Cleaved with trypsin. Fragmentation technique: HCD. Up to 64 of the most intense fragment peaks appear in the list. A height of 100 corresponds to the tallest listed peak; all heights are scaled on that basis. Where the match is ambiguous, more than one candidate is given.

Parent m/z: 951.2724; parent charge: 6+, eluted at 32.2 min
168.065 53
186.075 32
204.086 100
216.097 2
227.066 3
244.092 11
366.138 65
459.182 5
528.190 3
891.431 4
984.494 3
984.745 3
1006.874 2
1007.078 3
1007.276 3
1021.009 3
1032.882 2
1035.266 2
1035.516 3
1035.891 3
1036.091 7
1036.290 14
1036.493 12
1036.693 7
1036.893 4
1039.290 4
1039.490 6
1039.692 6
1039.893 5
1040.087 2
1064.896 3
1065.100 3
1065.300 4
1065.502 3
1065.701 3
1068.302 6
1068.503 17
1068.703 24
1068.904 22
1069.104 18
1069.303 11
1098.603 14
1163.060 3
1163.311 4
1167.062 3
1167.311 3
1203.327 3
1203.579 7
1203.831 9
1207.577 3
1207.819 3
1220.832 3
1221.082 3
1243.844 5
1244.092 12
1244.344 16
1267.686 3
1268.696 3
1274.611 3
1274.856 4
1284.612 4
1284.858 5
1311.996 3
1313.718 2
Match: unidentified
Observed mass: 5701.591 Da